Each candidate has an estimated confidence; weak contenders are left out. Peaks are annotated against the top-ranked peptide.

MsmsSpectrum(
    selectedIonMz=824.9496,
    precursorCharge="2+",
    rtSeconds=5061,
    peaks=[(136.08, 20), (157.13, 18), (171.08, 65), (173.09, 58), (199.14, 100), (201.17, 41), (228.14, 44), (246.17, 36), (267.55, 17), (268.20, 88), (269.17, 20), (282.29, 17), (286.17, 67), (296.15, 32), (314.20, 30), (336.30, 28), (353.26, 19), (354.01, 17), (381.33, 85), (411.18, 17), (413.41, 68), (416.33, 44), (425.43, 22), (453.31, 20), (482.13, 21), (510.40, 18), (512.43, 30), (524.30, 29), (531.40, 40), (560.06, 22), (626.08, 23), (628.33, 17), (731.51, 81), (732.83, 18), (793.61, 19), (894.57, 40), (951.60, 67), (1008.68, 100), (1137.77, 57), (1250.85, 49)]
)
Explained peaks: {"136.08": "imm(Y)", "157.13": "y1-H2O", "199.14": "b2", "228.14": "y2-H2O", "246.17": "y2", "268.20": "b3-H2O", "286.17": "b3", "381.33": "b4-H2O", "416.33": "y4", "512.43": "b5", "531.40": "y5", "626.08": "y12++", "731.51": "y7", "894.57": "y8", "951.60": "y9", "1008.68": "y10", "1137.77": "y11", "1250.85": "y12"}
Proposed sequence: VVSILEGGYSLDGLAR 99%
PTMs: none
Molecular formula: C73H121N19O24
Precursor error: +0.9 ppm
Bond coverage: 11 of 15
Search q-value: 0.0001

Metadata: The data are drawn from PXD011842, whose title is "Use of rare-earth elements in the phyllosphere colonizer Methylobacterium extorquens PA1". Sample species: Methylorubrum extorquens PA1. The study examines how rare-earth elements such as La3+ regulate methanol dehydrogenases and other proteins in the phyllosphere bacterium Methylobacterium extorquens PA1. Proteomes of bacteria recovered from Arabidopsis thaliana leaves (in planta) were compared with those of bacteria grown on plates, and La3+-regulated proteins were identified in defined media. The sample: strain: PA1; material: bacterial cells. The proteins underwent trypsin digestion. Note that the data were acquired on Orbitrap Fusion with HCD fragmentation. Fragments were measured at unit resolution, so match them within 0.5 m/z.